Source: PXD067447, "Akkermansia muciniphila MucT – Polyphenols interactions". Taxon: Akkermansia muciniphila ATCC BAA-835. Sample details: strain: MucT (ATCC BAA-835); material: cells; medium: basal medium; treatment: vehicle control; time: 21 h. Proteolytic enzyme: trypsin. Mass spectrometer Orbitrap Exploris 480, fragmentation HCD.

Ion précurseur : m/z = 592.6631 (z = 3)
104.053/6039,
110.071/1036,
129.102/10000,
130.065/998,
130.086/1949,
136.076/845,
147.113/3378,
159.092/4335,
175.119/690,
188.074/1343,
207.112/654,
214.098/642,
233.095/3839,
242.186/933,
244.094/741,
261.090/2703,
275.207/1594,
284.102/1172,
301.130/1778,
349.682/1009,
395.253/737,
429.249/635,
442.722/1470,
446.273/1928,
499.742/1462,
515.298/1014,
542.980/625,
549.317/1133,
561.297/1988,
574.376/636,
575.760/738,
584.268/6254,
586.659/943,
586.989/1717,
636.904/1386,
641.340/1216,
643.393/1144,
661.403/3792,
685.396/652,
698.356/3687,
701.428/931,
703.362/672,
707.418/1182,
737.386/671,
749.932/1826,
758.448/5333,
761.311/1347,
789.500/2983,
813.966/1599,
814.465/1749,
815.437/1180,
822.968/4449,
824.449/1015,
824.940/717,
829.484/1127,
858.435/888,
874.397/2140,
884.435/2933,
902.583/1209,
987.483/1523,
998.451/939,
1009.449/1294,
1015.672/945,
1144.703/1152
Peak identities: 147.11: y1 | 275.21: y2 | 574.38: y4 | 661.40: y5 | 789.50: y6 | 395.25: y6²⁺ | 902.58: y7 | 1015.67: y8 | 1144.70: y9 | 636.90: y10²⁺ | 701.43: y11²⁺ | 758.45: y12²⁺ | 822.97: y13²⁺ | 261.09: b2 | 761.31: b6 | 874.40: b7 | 987.48: b8 | 815.44: b13²⁺ | 129.10: y1-H2O | 130.09: y1-NH3 | 643.39: y5-H2O | 749.93: y12-NH3²⁺ | 813.97: y13-H2O²⁺ | 233.10: a2 | 586.66: prec-H2O³⁺ | 586.99: prec-NH3³⁺ | 242.19: int. IK | 244.09: int. EN | 515.30: int. IKSW | 104.05: imm(M) | 159.09: imm(W) | 814.47: y13-H2O²⁺ M+1
Candidate: MENEKELIKSWLKK
Probability correct: 99%
Could also be: nothing close
PTMs: none
Molecular formula: C80H134N20O23S
Precursor error: +1.3 ppm
Matched intensity: 63%
Organism: Akkermansia muciniphila
Order not shown by the fragments: W11-L12
Further peaks fit a co-eluting peptide: WNWHDGLTR, 2+, precursor 592.78. Ions: 175.12: y1 | 301.13: b2 | 446.27: y4 | 561.30: y5 | 698.36: y6 | 884.44: y7